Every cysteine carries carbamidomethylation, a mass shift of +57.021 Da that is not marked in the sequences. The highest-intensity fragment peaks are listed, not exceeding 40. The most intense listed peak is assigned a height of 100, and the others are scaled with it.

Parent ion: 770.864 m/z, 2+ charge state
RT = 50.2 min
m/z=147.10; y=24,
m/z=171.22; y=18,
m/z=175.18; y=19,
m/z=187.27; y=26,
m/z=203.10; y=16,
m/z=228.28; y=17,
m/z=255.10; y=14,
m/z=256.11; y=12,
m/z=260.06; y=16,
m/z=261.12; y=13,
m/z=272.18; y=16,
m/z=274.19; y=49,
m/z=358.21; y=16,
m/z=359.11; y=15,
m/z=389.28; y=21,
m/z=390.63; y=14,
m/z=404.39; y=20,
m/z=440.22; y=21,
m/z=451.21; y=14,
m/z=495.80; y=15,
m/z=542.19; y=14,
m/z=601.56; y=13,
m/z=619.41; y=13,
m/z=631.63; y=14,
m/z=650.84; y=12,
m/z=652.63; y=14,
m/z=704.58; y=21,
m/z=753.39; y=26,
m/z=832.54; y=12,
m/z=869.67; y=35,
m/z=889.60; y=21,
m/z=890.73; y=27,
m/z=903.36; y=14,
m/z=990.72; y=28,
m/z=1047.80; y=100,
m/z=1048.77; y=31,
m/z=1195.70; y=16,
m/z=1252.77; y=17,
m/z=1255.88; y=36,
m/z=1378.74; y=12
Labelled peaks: y1 +R at 175.18, y2 +V at 274.19, y3 +D at 389.28, y6 +TVD at 704.58, y8 +GA at 832.54, y9 +G at 889.60, y10 +T at 990.72, y10 2+ at 495.80, y11 +G at 1047.80, b7 at 652.63, b2-H2O at 171.22, b3-H2O at 272.18, y11 13C at 1048.77
Candidate peptides:
- TSTGFGTGGATVDDVR (confidence 0.99)
Modifications: none
Molecular formula: C63H101N19O26
Monoisotopic mass: 1539.7165 Da
Explained intensity: 43%
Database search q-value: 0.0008
From protein: Deoxyribose-phosphate aldolase (deoC, Q9RV25)
Residues: 152-167
Organism: Deinococcus radiodurans
Observed mass: 1539.713 Da
Order taken from the database: T1-F5, G9-A10, T11-D13

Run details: Proteins were cut into peptides with trypsin. Fragmented using HCD. Low-resolution MS/MS; allow 0.5 m/z on fragment masses.